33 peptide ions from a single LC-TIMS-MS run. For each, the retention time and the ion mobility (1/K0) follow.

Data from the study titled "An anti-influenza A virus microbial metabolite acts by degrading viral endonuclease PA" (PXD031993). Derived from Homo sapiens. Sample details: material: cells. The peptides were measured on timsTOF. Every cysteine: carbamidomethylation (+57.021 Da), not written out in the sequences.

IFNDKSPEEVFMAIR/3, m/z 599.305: 65.2 min, 1/K0 0.849
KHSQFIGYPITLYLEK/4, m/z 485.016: 62.1 min, 1/K0 0.840
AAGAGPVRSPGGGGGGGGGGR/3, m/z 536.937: 34.5 min, 1/K0 0.809
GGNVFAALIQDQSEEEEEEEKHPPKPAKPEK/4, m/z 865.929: 46.4 min, 1/K0 0.945
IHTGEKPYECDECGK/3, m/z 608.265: 7.8 min, 1/K0 0.839
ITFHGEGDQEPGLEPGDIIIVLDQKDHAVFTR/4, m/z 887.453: 76.0 min, 1/K0 1.115
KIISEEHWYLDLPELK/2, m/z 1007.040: 66.1 min, 1/K0 1.222
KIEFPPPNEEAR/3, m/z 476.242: 28.8 min, 1/K0 0.787
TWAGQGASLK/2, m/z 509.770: 21.9 min, 1/K0 0.857
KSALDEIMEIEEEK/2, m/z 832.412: 64.5 min, 1/K0 1.072
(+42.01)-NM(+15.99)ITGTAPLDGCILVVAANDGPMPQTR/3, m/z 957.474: 64.8 min, 1/K0 1.027
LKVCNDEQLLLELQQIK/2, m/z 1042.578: 69.8 min, 1/K0 1.228
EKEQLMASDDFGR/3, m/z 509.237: 27.5 min, 1/K0 0.835
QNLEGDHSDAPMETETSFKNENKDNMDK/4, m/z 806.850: 22.4 min, 1/K0 0.994
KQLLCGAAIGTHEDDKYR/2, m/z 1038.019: 20.7 min, 1/K0 1.195
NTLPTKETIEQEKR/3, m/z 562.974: 13.6 min, 1/K0 0.865
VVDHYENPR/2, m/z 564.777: 8.0 min, 1/K0 0.934
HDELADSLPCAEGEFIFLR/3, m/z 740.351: 78.9 min, 1/K0 0.892
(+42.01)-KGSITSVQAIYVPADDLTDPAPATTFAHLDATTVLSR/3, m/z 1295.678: 80.6 min, 1/K0 1.269
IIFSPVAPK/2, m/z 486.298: 46.1 min, 1/K0 0.824
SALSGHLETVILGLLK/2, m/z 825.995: 84.5 min, 1/K0 1.115
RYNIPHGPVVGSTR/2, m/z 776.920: 22.6 min, 1/K0 1.024
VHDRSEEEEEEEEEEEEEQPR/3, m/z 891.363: 11.4 min, 1/K0 0.926
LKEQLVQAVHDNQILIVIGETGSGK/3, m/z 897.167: 65.0 min, 1/K0 1.031
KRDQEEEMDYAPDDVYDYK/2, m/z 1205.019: 35.4 min, 1/K0 1.247
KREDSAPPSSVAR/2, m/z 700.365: 7.2 min, 1/K0 0.970
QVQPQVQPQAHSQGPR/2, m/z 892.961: 10.1 min, 1/K0 1.107
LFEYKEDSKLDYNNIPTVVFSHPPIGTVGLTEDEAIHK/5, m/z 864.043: 72.7 min, 1/K0 1.104
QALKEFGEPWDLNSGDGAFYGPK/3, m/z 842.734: 65.3 min, 1/K0 0.961
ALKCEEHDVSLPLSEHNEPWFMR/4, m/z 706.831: 56.2 min, 1/K0 0.970
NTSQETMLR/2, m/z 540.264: 14.6 min, 1/K0 0.867
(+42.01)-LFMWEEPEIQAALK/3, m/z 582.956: 84.4 min, 1/K0 0.879
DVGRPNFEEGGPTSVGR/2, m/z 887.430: 29.0 min, 1/K0 1.075